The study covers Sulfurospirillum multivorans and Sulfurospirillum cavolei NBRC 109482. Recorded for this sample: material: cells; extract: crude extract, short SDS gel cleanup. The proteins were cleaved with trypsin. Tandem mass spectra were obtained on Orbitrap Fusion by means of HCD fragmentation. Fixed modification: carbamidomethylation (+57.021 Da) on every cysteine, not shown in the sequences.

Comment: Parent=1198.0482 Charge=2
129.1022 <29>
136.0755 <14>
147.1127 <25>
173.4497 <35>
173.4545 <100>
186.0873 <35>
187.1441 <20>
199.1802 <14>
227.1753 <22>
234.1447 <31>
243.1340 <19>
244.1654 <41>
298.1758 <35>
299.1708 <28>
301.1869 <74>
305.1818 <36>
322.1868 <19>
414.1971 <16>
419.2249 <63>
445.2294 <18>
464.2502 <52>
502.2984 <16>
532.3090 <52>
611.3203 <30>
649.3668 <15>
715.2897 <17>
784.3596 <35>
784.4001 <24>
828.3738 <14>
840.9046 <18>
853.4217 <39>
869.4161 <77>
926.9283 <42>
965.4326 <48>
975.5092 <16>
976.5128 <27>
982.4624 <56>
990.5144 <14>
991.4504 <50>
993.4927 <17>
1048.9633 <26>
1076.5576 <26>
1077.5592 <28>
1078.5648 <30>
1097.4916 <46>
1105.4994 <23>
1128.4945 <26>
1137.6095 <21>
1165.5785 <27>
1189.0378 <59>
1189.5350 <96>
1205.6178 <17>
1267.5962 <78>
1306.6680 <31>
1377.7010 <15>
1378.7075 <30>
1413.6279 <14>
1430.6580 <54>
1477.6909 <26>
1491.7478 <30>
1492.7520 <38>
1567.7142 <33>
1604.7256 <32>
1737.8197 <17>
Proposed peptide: NALDEN(deam)GIHYGIDEGGGAFYGPK
Estimated confidence: almost certain
PTMs: deamidation on N6
Monoisotopic mass: 2394.0764 Da
Precursor error: +2.3 ppm
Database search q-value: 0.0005
Protein's organism: Sulfurospirillum multivorans
Matched peaks: precursor-NH3++ at 1189.54, y13+ at 1267.60, y17++ at 869.42, y3+ at 301.19, precursor-H2O++ at 1189.04, y10+ at 982.46, y14+ at 1430.66, y4+ at 464.25, y19++ at 991.45, b9+ at 965.43, y11+ at 1097.49, y18++ at 926.93, y2+ at 244.17, y9+ at 853.42, y15++ at 784.36, b2+ at 186.09, y15+ at 1567.71, y5+ at 611.32, y1-H2O+ at 129.10, b3+ at 299.17, y20++ at 1048.96, b10+ at 1128.49, y1+ at 147.11, y21++ at 1105.50, y16++ at 840.90, y17+ at 1737.82, b7+ at 715.29, b4+ at 414.20, imm(Y) at 136.08, b8+ at 828.37, b13+ at 1413.63